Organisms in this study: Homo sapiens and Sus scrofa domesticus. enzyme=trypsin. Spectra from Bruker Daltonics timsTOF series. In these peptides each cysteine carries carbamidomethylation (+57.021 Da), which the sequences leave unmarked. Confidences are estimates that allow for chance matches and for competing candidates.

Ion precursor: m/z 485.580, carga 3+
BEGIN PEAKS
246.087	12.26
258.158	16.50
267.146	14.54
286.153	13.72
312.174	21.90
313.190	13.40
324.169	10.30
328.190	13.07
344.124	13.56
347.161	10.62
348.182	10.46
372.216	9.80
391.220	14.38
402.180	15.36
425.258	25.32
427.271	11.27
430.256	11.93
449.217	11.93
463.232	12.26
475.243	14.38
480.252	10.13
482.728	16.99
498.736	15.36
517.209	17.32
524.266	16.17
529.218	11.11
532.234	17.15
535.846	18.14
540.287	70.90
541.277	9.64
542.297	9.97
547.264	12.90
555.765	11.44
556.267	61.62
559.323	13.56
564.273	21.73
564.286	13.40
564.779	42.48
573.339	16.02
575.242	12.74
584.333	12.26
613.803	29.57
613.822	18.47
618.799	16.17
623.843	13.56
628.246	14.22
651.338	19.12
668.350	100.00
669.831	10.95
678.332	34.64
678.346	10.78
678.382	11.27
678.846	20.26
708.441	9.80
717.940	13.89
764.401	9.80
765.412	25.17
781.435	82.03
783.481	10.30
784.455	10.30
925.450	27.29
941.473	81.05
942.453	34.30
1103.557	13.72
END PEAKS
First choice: VEVWCIQDLHR 99%
Modifications: only the fixed ones
Monoisotopic mass: 1453.7136 Da
Share of listed intensity explained: 41%
Bonds covered: 9 of 10
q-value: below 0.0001
Neutral mass: 1453.718 Da
Order not shown by the fragments: H10-R11
Peak identities: 668.35 y(5) | 781.44 y(6) | 941.47 y(7) | 540.29 y(4) | 678.33 y(10) 2+ | 613.80 y(9) 2+ | 425.26 y(3) | 312.17 y(2) | 564.27 y(8) 2+ | 517.21 internal-CIQD | 402.18 internal-CIQ | 391.22 y(6) 2+ | 328.19 b(3) | 555.77 y(8)-NH3 2+ | 764.40 y(6)-NH3